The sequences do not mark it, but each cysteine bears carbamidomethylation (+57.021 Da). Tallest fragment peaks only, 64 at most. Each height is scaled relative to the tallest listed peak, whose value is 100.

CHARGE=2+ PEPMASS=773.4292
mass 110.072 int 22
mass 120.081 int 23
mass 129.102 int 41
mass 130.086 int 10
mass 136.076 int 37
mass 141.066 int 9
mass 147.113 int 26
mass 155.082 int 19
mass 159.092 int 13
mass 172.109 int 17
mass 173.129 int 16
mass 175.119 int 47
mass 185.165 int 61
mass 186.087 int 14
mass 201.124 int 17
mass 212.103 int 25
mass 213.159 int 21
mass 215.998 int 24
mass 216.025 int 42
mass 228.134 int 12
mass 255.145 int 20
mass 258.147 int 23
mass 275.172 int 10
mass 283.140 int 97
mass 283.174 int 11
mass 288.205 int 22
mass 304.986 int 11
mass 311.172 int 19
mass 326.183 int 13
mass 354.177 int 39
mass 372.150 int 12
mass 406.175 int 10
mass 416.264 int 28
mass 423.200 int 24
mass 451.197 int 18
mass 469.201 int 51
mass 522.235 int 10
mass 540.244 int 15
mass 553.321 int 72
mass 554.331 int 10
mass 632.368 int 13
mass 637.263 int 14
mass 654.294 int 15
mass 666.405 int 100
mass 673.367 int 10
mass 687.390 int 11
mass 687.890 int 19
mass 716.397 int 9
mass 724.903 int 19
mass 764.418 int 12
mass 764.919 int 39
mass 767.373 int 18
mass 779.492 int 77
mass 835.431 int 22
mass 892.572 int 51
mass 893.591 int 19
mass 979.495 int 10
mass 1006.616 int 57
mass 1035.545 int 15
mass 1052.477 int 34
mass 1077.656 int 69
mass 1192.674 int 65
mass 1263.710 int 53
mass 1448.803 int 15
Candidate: PGQADANLILHQLR
ID confidence: confident
Modifications: none; Calculated monoisotopic mass: 1544.8423 Da; Error: +1.0 ppm; Intensity explained: 66%; Bonds covered: 13 of 13; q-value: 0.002; Observed mass: 1544.844 Da; Order not shown by the fragments: none
Matched peaks: 175.12 y1 | 288.21 y2 | 416.26 y3 | 553.32 y4 | 666.41 y5 | 779.49 y6 | 892.57 y7 | 1006.62 y8 | 1077.66 y9 | 1192.67 y10 | 1263.71 y11 | 632.37 y11 2+ | 1448.80 y13 | 724.90 y13 2+ | 155.08 b2 | 283.14 b3 | 354.18 b4 | 469.20 b5 | 540.24 b6 | 654.29 b7 | 767.37 b8 | 687.39 y12-H2O 2+ | 687.89 y12-NH3 2+ | 716.40 y13-NH3 2+ | 451.20 b5-H2O | 522.24 b6-H2O | 637.26 b7-NH3 | 255.15 a3 | 326.18 a4 | 764.42 parent-H2O 2+ | 764.92 parent-NH3 2+ | 186.09 internal GQ | 228.13 internal NL | 372.15 internal GQAD | 110.07 Imm-H

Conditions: Enzymatic digestion was performed using trypsin. Acquisition: HCD on Q Exactive HF-X.